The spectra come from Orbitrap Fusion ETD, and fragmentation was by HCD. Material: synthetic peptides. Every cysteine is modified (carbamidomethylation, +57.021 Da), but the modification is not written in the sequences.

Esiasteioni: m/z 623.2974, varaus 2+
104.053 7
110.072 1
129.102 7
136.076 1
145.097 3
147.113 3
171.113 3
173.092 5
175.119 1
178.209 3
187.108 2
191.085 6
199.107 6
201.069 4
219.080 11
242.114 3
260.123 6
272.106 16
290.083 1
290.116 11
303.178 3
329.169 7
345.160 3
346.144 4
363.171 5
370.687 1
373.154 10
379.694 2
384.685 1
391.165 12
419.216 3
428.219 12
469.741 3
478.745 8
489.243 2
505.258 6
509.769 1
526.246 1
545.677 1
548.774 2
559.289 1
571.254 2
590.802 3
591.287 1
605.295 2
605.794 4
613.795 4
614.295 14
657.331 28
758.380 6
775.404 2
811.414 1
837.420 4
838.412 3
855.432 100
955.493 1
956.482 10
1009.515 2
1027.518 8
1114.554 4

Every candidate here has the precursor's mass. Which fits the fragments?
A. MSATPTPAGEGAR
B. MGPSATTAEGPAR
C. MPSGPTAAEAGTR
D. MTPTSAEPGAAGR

Answer: A, MSATPTPAGEGAR. b and y ions matched: 16 for A, 3 for B, 4 for C and 5 for D.

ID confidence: 0.99
Explained peaks:
175.119 y1
303.178 y3
489.243 y5
657.331 y7
329.169 y7++
758.380 y8
379.694 y8++
855.432 y9
428.219 y9++
956.482 y10
478.745 y10++
1027.518 y11
1114.554 y12
219.080 b2
290.116 b3
391.165 b4
370.687 y8-H2O++
837.420 y9-H2O
838.412 y9-NH3
419.216 y9-H2O++
469.741 y10-H2O++
1009.515 y11-H2O
505.258 y11-H2O++
548.774 y12-H2O++
201.069 b2-H2O
272.106 b3-H2O
373.154 b4-H2O
571.254 b6-H2O
191.085 a2
363.171 a4
614.295 precursor-H2O++
145.097 internal AT-CO
171.113 internal TP-CO
173.092 internal AT
199.107 internal TP
242.114 internal SAT-H2O
260.123 internal SAT
104.053 imm M